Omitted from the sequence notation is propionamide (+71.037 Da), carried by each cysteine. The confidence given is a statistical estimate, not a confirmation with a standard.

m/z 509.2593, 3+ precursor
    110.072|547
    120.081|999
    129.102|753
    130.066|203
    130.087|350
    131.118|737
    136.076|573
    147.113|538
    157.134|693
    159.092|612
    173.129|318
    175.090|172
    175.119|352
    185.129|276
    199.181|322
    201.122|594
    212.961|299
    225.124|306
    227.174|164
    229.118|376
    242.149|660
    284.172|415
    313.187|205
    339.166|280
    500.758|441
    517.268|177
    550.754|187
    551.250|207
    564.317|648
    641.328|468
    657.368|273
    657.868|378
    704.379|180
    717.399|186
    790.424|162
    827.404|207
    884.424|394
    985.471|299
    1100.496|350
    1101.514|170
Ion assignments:
  147.113 y1 +K
  284.172 y2 +H
  641.328 y5 +N(+0.98)EL
  827.404 y6 +W
  884.424 y7 +G
  985.471 y8 +T
  1100.496 y9 +D
  550.754 y9++
  242.149 b2 +LQ
  313.187 b3 +A
  129.102 y1-H2O
  130.087 y1-NH3
  225.124 b2-NH3
  110.072 H immonium
  159.092 W immonium
Putative peptide: LQALDTGWN(+0.98)ELHK
Confidence in the match: probable
Not ruled out: n/a
Modifications: deamidation on N9; Chemical formula: C68H104N18O22; Monoisotopic mass: 1524.7573 Da; Precursor mass error: -0.8 ppm; Source protein: Spectrin beta chain (SPTBN1, A0A3Q1MXU7); Location: 1144-1156; Measured neutral mass: 1524.756 Da; Order not shown by the fragments: L1-Q2, N9-L11

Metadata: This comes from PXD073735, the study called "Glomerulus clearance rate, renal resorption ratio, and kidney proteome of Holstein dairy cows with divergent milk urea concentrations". The sample was sourced from Bos taurus. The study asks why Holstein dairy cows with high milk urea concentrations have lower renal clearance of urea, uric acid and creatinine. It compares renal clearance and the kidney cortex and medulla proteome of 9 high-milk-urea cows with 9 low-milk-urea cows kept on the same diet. Sample details: strain: German Holstein; material: kidney cortex and medulla; medium: total mixed ration, 15% crude protein. The protease used was trypsin. The instrument was Q Exactive HF.